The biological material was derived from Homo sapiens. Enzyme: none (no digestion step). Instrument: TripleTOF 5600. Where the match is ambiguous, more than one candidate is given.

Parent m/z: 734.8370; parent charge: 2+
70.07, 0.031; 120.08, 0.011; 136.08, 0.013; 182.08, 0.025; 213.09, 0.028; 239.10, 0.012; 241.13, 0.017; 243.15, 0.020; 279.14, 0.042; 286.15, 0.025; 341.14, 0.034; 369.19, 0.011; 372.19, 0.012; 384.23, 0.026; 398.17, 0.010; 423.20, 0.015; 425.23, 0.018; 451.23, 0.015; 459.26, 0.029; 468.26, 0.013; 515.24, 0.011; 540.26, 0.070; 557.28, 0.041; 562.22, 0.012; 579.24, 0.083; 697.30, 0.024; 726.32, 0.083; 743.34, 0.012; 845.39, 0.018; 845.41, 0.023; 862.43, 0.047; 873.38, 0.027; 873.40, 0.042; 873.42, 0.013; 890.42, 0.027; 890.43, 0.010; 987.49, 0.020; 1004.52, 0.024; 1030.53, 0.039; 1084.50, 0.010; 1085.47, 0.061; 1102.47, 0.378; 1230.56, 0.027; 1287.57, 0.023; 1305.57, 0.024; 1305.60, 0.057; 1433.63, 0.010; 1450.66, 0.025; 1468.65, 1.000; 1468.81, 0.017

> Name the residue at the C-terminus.
The residue is tyrosine (Y).

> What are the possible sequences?
RERDWFPDQGY
Confidence: 99%

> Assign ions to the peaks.
y1 182.08, y2 239.10, y5 579.24, y6 726.32, b2 286.15, b4 557.28, b5 743.34, b5(2+) 372.19, b6 890.42, b7 987.49, b9 1230.56, b10 1287.57, y5-NH3 562.22, b3-NH3 425.23, b4-NH3 540.26, b6-NH3 873.40, b8-H2O 1084.50, b8-NH3 1085.47, a6 862.43, int PDQ 341.14, int PDQG 398.17, imm F 120.08

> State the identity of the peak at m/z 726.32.
The peak at m/z 726.32 is the ion y6, which here means the last 6 residues (FPDQGY), charge 1+.

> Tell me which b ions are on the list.
b2, b4, b5, b6, b7, b9 and b10.

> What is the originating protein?
Protein PRRC2C (PRRC2C, Q9Y520), residues 1175 to 1185.

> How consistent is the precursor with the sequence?
Calculated m/z 734.8338 implies an error of +4.3 ppm.